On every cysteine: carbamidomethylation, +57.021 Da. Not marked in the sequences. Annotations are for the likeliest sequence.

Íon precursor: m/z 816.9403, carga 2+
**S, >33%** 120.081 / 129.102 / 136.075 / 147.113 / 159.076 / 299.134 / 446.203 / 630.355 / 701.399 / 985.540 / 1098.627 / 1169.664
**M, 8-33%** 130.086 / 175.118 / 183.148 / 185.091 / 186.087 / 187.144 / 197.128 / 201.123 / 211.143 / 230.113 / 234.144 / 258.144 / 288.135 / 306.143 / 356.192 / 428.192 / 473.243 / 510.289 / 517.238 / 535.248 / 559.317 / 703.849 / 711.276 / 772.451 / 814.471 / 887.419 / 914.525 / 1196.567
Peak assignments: 120.081 is F immonium, 129.102 is y1-H2O, 130.086 is y1-NH3, 147.113 is y1, 159.076 is b2, 230.113 is b3, 258.144 is y2-NH3, 288.135 is ASF-H2O internal, 299.134 is b4-H2O, 306.143 is ASF internal, 356.192 is NLQ internal, 446.203 is b5-H2O, 517.238 is b6-H2O, 535.248 is b6, 559.317 is y5, 630.355 is y6, 701.399 is y7, 814.471 is y8, 985.540 is y10, 1098.627 is y11, 1169.664 is y12
Candidate peptides:
  SAASFALGNIAAGNLQK (confidence 0.99)
Calculated monoisotopic mass: 1631.8631 Da | Bonds covered: 10 of 16 | Residues the ladder does not order: S1-A2, S4-F5, G8-N9, G13-Q16

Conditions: The protein sample was treated with trypsin for digestion. Tandem mass spectra were obtained on Q Exactive HF-X by means of HCD fragmentation.